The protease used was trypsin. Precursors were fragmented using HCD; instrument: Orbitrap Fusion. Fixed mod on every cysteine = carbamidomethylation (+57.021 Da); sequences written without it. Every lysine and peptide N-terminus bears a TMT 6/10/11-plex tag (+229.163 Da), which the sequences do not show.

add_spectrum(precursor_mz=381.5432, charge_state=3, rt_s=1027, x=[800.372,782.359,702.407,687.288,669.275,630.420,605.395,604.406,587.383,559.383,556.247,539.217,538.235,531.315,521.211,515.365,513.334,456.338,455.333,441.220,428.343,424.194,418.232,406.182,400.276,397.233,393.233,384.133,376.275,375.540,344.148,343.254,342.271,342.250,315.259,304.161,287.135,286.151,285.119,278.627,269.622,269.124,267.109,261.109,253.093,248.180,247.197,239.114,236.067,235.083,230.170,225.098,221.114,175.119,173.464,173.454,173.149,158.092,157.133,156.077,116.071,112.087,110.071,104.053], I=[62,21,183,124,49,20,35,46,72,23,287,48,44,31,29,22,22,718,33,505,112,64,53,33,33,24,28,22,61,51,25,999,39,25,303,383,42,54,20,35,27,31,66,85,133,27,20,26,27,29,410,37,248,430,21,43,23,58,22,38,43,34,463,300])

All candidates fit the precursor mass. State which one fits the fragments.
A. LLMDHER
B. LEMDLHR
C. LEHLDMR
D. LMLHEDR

It is A, LLMDHER. b and y ions that find a matching peak: 13 for A, 3 for B, 3 for C and 6 for D.

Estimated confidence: 0.99
Labelled peaks: immonium M = 104.053, immonium H = 110.071, immonium R-NH3 = 112.087, y1-NH3 = 158.092, y1 = 175.119, y3++ = 221.114, internal-DH-CO = 225.098, whole tag = 230.170, internal-HE-CO = 239.114, internal-DH = 253.093, internal-HE = 267.109, y4-H2O++ = 269.622, y4++ = 278.627, y2-H2O = 286.151, y2-NH3 = 287.135, y2 = 304.161, a1 = 315.259, b1 = 343.254, y5++ = 344.148, parent-H2O+++ = 375.540, internal-MDH = 384.133, y3-NH3 = 424.194, a2 = 428.343, y3 = 441.220, b2 = 456.338, y4-H2O = 538.235, y4-NH3 = 539.217, y4 = 556.247, a3 = 559.383, b3 = 587.383, y5-H2O = 669.275, y5 = 687.288, b4 = 702.407, y6-H2O = 782.359, y6 = 800.372